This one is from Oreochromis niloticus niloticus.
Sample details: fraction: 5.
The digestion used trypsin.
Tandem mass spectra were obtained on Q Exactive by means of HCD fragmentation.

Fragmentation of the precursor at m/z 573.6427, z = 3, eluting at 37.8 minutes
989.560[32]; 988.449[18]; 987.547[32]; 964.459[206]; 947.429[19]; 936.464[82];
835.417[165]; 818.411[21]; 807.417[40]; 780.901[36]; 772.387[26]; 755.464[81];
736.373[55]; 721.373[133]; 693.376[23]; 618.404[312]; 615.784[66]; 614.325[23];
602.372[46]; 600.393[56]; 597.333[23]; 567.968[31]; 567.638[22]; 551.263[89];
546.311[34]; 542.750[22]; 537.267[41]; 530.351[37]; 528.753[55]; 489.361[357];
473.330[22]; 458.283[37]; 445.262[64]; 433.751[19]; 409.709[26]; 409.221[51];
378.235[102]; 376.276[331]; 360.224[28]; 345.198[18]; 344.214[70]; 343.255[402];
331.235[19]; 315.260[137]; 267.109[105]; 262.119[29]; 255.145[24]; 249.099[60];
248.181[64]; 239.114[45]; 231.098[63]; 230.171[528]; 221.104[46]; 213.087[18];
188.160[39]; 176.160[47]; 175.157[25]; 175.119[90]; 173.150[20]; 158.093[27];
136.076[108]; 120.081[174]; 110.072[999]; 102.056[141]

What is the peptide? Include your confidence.
* [TMT6plex]-NTEFNEHELK[TMT6plex] (almost certain)

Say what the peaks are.
immonium E: 102.06
immonium H: 110.07
immonium F: 120.08
internal-TE-18: 213.09
cleaved tag: 230.17
internal-TE: 231.10
internal-EH-28: 239.11
internal-EH-18: 249.10
internal-FN: 262.12
internal-EH: 267.11
b1: 344.21
y1: 376.28
y4^2+: 378.24
y5-18^2+: 433.75
b2: 445.26
y2: 489.36
b7-17^2+: 542.75
a3: 546.31
b7^2+: 551.26
prec-18^3+: 567.64
prec-17^3+: 567.97
y3-18: 600.39
b8^2+: 615.78
y3: 618.40
a4: 693.38
b4: 721.37
y4: 755.46
a5: 807.42
b5: 835.42
a6: 936.46
b6-17: 947.43
b6: 964.46

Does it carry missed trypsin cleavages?
Zero.

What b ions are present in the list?
b1, b2, b4, b5, b6, b7 and b8.

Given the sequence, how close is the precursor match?
By calculation the m/z is 573.6420, which means an error of +1.3 ppm.